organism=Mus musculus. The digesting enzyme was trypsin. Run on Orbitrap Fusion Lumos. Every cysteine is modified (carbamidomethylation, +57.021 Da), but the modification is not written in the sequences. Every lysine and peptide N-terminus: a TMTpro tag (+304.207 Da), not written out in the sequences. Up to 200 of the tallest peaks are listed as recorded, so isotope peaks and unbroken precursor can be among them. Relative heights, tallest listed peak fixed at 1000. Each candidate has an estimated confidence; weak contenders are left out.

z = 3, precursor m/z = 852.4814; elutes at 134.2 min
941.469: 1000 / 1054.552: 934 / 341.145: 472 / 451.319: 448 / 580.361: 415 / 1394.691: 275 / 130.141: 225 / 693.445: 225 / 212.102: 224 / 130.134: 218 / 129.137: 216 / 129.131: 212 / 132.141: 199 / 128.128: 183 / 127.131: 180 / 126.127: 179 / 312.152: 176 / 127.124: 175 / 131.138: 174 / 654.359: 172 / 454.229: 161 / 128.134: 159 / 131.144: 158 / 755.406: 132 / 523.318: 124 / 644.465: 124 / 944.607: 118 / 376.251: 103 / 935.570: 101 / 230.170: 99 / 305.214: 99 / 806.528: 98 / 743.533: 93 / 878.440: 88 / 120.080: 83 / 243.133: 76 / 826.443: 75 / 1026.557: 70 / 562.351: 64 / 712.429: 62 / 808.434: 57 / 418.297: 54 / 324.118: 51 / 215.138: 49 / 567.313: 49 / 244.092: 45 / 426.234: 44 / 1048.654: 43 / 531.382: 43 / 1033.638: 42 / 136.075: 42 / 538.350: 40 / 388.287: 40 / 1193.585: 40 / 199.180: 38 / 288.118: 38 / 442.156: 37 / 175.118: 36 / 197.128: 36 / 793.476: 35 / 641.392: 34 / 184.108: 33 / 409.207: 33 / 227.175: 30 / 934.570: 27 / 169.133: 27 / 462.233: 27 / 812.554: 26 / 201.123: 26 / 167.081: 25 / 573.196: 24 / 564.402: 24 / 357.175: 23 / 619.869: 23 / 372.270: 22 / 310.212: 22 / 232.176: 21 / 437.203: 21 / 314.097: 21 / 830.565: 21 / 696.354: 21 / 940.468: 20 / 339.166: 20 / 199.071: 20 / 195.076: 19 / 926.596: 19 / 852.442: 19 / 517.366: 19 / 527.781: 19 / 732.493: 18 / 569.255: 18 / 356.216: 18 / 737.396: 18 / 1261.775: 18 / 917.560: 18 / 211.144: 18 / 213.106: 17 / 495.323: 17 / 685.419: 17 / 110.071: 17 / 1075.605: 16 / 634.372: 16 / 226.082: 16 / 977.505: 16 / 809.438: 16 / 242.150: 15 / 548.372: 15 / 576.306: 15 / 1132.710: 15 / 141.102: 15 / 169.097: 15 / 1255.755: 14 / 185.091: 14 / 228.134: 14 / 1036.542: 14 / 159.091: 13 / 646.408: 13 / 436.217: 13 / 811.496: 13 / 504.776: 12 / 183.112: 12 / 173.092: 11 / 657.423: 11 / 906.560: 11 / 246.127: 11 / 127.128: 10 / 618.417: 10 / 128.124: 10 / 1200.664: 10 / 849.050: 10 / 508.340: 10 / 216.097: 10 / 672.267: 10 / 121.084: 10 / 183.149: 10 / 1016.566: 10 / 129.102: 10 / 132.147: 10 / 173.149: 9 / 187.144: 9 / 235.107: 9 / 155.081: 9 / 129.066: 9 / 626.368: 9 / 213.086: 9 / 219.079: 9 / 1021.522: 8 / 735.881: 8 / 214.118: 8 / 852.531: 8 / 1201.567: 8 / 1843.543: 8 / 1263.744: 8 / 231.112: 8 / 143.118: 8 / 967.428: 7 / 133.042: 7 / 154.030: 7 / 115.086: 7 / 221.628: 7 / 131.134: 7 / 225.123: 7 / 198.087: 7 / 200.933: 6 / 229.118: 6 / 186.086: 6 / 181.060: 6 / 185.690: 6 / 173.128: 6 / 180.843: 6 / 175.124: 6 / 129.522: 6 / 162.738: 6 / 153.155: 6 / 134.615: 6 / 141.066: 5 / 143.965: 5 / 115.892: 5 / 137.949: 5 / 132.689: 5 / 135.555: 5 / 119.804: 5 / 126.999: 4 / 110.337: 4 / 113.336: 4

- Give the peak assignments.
  451.319 → y1
580.361 → y2
693.445 → y3
806.528 → y4
935.570 → y5
1048.654 → y6
376.251 → b1
523.318 → b2
654.359 → b3
755.406 → b4
826.443 → b5
941.469 → b6
1054.552 → b7
1394.691 → b10
562.351 → y2-H2O
917.560 → y5-H2O
737.396 → b4-H2O
808.434 → b5-H2O
1036.542 → b7-H2O
495.323 → a2
626.368 → a3
1026.557 → a7
155.081 → internal-TA-H2O
173.092 → internal-TA
183.149 → internal-LP-CO
184.108 → internal-PN-CO
199.180 → internal-LI-CO
201.123 → internal-DL-CO
211.144 → internal-LP
212.102 → internal-PN
215.138 → internal-EL-CO
216.097 → internal-NE-CO
225.123 → internal-EL-H2O
226.082 → internal-NE-H2O
227.175 → internal-LI
229.118 → internal-DL
243.133 → internal-EL
244.092 → internal-NE
288.118 → internal-TAD
339.166 → internal-NEL-H2O
341.145 → internal-PNE
356.216 → internal-ELI
357.175 → internal-NEL
454.229 → internal-LPNE
567.313 → internal-PNELI
696.354 → internal-PNELIE
120.080 → imm F
305.214 → tag ion
126.127 → reporter ion
127.124 → reporter ion
127.128 → reporter ion
127.131 → reporter ion
128.124 → reporter ion
128.128 → reporter ion
128.134 → reporter ion
129.131 → reporter ion
129.137 → reporter ion
130.134 → reporter ion
130.141 → reporter ion
131.134 → reporter ion
131.138 → reporter ion
131.144 → reporter ion
132.141 → reporter ion
132.147 → reporter ion
121.084 → imm F isotope
213.106 → internal-PN isotope
809.438 → b5-H2O isotope

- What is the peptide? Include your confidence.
  AFMTADLPNELIELLEK (prob. 99%)